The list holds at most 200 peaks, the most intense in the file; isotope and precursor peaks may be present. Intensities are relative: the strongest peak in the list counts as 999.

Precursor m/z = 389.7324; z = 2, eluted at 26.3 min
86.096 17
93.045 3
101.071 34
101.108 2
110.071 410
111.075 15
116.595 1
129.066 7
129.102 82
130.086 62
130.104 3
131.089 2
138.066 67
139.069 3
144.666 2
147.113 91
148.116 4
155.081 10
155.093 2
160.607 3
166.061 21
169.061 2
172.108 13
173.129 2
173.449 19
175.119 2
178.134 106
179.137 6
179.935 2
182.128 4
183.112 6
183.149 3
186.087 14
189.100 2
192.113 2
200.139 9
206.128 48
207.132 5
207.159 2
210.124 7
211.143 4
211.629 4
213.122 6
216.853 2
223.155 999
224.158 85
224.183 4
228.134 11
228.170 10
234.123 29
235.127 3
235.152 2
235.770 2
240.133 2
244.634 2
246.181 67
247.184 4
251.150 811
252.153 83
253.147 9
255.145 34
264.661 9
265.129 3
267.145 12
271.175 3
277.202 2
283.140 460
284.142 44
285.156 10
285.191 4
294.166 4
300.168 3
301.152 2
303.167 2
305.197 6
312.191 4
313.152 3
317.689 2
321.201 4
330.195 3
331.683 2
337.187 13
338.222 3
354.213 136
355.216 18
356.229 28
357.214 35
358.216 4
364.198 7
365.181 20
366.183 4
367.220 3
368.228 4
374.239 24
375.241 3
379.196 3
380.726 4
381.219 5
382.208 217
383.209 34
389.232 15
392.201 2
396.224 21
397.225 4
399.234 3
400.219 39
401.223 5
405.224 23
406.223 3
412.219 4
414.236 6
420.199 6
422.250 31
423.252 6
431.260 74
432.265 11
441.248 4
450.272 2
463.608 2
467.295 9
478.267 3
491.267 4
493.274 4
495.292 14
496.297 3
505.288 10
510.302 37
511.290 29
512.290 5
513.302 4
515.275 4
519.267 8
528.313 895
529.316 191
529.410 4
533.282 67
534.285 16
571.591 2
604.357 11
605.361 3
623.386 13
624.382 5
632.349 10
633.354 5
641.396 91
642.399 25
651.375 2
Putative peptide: HLPGQVK, probability 99%
PTMs: none | Formula: C35H59N11O9 | Calculated monoisotopic mass: 777.4497 Da | Precursor mass error: +0.7 ppm | Backbone bonds with an ion: 6 of 6 | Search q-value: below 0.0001 | Observed mass: 777.450 Da
Marked peaks:
86.096 → imm. L/I
101.071 → imm. Q
101.108 → imm. K
110.071 → imm. H
111.075 → imm. H isotope
129.102 → y1-18
130.086 → y1-17
130.104 → y1-18 isotope
131.089 → y1-17 isotope
147.113 → y1
148.116 → y1 isotope
155.081 → PG internal
183.149 → LP-28 internal
186.087 → GQ internal
200.139 → QV-28 internal
211.143 → LP internal
223.155 → a2
224.158 → a2 isotope
228.134 → QV internal
228.170 → y2-18
246.181 → y2
247.184 → y2 isotope
251.150 → b2
252.153 → b2 isotope
264.661 → y5^2
267.145 → b5^2
283.140 → PGQ internal
284.142 → PGQ internal isotope
285.156 → GQV internal
321.201 → y6^2
330.195 → b3-18
356.229 → y3-18
357.214 → y3-17
358.216 → y3-17 isotope
374.239 → y3
375.241 → y3 isotope
380.726 → prec-18^2
381.219 → prec-17^2
382.208 → PGQV internal
383.209 → PGQV internal isotope
396.224 → LPGQ internal
397.225 → LPGQ internal isotope
405.224 → b4
414.236 → y4-17
431.260 → y4
432.265 → y4 isotope
505.288 → a5
511.290 → y5-17
512.290 → y5-17 isotope
515.275 → b5-18
528.313 → y5
529.316 → y5 isotope
533.282 → b5
534.285 → b5 isotope
604.357 → a6
605.361 → a6 isotope
632.349 → b6
633.354 → b6 isotope
641.396 → y6
642.399 → y6 isotope

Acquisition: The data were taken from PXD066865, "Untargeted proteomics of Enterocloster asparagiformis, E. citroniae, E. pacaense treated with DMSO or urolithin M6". Experimental condition: material: cell lysate; treatment: vehicle (DMSO); time: 4 h. Digestion: trypsin. The measurements were made on Orbitrap Fusion.